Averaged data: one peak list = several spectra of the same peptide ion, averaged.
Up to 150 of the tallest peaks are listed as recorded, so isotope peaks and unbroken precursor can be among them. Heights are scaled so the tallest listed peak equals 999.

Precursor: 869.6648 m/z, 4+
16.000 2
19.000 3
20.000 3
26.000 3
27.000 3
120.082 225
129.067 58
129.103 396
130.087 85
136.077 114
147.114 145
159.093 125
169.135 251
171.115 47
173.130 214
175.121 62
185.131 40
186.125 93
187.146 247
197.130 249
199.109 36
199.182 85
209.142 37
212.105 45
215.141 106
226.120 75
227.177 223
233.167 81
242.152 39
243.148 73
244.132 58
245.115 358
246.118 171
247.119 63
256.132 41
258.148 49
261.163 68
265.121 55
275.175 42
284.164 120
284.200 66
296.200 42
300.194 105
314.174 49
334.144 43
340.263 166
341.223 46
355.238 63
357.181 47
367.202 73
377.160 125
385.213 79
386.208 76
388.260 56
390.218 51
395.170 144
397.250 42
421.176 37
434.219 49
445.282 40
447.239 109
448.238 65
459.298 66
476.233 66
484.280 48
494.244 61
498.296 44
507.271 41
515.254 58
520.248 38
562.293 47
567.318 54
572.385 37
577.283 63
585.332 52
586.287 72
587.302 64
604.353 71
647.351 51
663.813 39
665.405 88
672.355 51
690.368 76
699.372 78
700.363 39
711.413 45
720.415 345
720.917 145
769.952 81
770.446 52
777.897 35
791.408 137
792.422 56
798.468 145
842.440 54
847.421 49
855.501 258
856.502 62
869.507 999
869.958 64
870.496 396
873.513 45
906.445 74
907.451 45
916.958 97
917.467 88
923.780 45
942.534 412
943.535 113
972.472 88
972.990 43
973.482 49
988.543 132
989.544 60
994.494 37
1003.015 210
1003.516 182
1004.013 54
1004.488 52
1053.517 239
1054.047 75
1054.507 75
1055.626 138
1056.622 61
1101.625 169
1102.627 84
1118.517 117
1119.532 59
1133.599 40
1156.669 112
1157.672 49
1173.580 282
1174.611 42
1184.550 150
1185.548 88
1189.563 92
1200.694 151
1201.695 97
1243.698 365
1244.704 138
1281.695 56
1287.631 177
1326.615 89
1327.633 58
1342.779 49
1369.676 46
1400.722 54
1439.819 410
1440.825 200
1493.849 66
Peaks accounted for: 147.114 [y1 +K], 390.218 [y3 +GW], 447.239 [y4 +G], 647.351 [y6 +SI], 791.408 [y8 +GS], 906.445 [y9 +D], 1053.517 [y10 +F], 1184.550 [y11 +M], 1369.676 [y13 +GK], 1118.517 [y20^2], 395.170 [b3 +EQH], 494.244 [b4 +V], 507.271 [b9^2], 777.897 [b14^2], 129.103 [y1-18], 130.087 [y1-17], 377.160 [b3-18], 476.233 [b4-18], 577.283 [b5-18], 690.368 [b6-18], 562.293 [b10-18^2], 842.440 [b15-18^2], 120.082 [imm. F], 159.093 [imm. W], 448.238 [y4 13C], 792.422 [y8 13C], 907.451 [y9 13C], 1054.507 [y10 13C], 1185.548 [y11 13C]
Leading candidate: EQHVTIPAHQVNAEFFEEGKMFDGSSIGGWK (probable, 90%)
Share of listed intensity explained: 19% | Cleavages seen: 14 of 30 | Protein's organism: Escherichia coli

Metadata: Species sampled: Escherichia coli. Frag. method: HCD.